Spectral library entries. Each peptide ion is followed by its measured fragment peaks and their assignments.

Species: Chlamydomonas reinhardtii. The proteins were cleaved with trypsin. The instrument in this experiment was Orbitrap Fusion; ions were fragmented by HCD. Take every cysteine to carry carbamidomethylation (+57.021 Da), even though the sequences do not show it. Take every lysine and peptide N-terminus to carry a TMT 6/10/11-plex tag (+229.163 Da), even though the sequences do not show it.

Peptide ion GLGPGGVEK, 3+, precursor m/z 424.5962
767.462|43 <b7>
739.468|57 <a7>
718.432|132 <y5>
700.421|18 <y5-18>
690.368|21
668.394|842 <b6>
667.394|29
661.410|69 <y4>
640.400|195 <a6>
624.405|18
611.373|255 <b5>
610.372|11
604.388|63 <y3>
583.378|62 <a5>
554.353|16 <b4>
505.319|1000 <y2>
504.317|35
487.308|176 <y2-18>
457.298|901 <b3>
456.296|35
429.303|32 <a3>
413.309|15
400.277|142 <b2>
376.276|450 <y1>
375.273|15
372.281|71 <a2>
361.230|15
306.190|102
297.184|24
287.192|64 <b1>
283.177|11
277.679|81
244.158|92 <y2-18(2+)>
230.171|119 <intact tag>
212.103|26 <int(GPG)>
201.124|15
157.097|20 <int(GV)>
155.082|17 <int(GP)>
102.055|16 <E immonium>
Reliability: confident, 99%

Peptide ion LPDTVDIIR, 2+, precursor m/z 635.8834
1116.639|171
1113.628|408
1097.648|45
1096.630|74
1041.607|72
987.330|38
983.564|161 <b7>
935.481|47
928.514|1000 <y8>
870.480|496 <b6>
844.403|50
765.355|55
717.445|96
716.432|339 <y6>
690.348|56
656.384|48 <b4>
626.878|46 <prec-18(2+)>
621.307|42
619.304|82
576.356|37
555.335|164 <b3>
548.271|79
528.230|63 <int(PDTVD)>
477.234|38
401.287|304 <y3>
376.276|147
343.254|468 <b1>
315.260|304 <a1>
271.176|51 <y2-17>
248.181|79
230.170|460 <intact tag>
190.082|33
175.119|246 <y1>
173.468|143
173.056|62
159.092|86
136.075|58
133.061|62
120.081|65
110.071|48
Reliability: confident, 99%